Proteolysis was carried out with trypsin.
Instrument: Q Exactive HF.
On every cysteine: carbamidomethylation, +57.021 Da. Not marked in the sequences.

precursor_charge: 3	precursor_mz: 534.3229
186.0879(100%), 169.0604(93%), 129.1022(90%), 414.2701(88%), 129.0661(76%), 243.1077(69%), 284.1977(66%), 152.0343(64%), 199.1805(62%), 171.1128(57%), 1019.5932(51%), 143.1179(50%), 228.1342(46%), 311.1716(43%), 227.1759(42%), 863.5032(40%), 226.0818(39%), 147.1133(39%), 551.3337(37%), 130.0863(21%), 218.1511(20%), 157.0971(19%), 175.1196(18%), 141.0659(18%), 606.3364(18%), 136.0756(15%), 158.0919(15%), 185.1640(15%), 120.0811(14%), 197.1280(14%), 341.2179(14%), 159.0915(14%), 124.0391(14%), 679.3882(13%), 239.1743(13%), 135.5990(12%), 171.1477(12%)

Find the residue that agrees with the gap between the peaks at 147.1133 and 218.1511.
Observed difference: 71.0378. Matching residue: alanine (A). Residue mass: 71.0371.

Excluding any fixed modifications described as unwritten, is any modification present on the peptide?
None to report.

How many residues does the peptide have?
It contains 16 residues.

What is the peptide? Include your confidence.
1) GQGLLIGVALQHPVAK (confidence 0.99)

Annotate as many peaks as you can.
- y1, 147.1133
- y2, 218.1511
- y4, 414.2701
- y5, 551.3337
- y6, 679.3882
- y8, 863.5032
- y10, 1019.5932
- b2, 186.0879
- b3, 243.1077
- y1-H2O, 129.1022
- y1-NH3, 130.0863
- b2-NH3, 169.0604
- b3-NH3, 226.0818
- a2, 158.0919
- int GL-CO, 143.1179
- int GV, 157.0971
- int GL, 171.1128
- int PV, 197.1280
- int LL-CO, 199.1805
- int LL, 227.1759
- int GVA, 228.1342
- int GLL, 284.1977
- int IGVA, 341.2179

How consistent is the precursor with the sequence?
The error is +0.5 ppm, given a calculated m/z of 534.3226.

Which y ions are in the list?
y1, y2, y4, y5, y6, y8 and y10.

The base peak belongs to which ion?
The ion b2 accounts for m/z 186.0879: the first 2 residues (GQ), charge 1+.